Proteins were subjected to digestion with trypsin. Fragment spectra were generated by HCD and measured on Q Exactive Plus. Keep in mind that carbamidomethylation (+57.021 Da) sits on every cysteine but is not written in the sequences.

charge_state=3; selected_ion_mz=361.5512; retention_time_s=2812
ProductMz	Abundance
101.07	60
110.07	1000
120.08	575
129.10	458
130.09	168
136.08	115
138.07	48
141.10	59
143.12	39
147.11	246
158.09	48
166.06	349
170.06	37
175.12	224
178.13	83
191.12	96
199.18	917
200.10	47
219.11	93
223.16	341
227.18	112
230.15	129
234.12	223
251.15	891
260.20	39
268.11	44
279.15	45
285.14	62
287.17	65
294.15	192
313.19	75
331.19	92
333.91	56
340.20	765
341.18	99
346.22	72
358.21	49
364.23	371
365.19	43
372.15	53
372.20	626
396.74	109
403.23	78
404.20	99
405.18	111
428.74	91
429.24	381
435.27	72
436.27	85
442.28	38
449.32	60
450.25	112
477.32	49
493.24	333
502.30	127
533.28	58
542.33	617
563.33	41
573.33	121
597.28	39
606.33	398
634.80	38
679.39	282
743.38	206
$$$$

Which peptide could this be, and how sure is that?
LIIHLAQM[+15.9949]K (confidence 99%)

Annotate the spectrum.
  147.11 y1
  294.15 y2
  493.24 y4
  606.33 y5
  743.38 y6
  372.20 y6++
  428.74 y7++
  227.18 b2
  477.32 b4
  129.10 y1-H2O
  130.09 y1-NH3
  230.15 y2-CH4SO
  358.21 y3-CH4SO
  404.20 y3-H2O
  405.18 y3-NH3
  429.24 y4-CH4SO
  542.33 y5-CH4SO
  679.39 y6-CH4SO
  340.20 y6-CH4SO++
  396.74 y7-CH4SO++
  199.18 a2
  449.32 a4
  313.19 int LAQ
  364.23 int IIH
  435.27 int IHLA
  450.25 int HLAQ
  101.07 immonium Q
  110.07 immonium H

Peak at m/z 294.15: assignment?
m/z 294.15 is labelled y2, which refers to the last 2 residues (MK), charge 1+.